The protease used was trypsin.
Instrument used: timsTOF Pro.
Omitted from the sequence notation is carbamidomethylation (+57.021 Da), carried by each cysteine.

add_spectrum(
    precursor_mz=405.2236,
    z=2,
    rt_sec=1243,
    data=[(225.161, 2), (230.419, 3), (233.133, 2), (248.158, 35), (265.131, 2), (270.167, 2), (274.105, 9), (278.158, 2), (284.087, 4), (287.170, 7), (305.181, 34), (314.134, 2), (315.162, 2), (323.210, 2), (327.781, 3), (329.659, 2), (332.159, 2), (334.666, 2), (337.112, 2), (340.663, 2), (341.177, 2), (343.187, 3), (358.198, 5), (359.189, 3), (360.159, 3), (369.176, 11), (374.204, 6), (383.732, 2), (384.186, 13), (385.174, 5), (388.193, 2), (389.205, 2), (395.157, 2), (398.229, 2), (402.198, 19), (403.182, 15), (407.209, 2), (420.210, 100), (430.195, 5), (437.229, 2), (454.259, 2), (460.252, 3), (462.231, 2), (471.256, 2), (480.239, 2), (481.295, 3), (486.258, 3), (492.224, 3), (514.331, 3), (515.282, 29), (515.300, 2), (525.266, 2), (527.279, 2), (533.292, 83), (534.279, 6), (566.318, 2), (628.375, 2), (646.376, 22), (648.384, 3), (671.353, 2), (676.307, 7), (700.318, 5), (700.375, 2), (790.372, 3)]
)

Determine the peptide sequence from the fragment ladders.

A neutral mass of 808.433 Da follows from the precursor at m/z 405.2236 with charge 2+.

Beginning at water plus a proton (19.018), read the y ions from the C-terminus:
y2 248.158: +229.140 = a gap that fits K + T (order open)
y3 305.181: +57.023 = G
y4 420.210: +115.029 = possibly D
y5 533.292: +113.082 = L/I
y6 646.376: +113.084 = L/I
Remainder from the last y ion to MH+: 163.06 = Y

From these steps alone: YLL[115.029]G[229.140]. Each L may be isoleucine.

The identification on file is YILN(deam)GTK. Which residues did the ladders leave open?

N(deam) weighs 115.027, for the gap of 115.029.
TK weighs 229.143, for the gap of 229.140.
Total: 808.433 Da calculated, 808.433 Da from the precursor.

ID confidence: 99%
Annotation: y2 (248.158), y3 (305.181), y4 (420.210), y5 (533.292), y6 (646.376), y3-H2O (287.170), y4-H2O (402.198), y4-NH3 (403.182), y5-H2O (515.282), internal-N(deam)GT (274.105)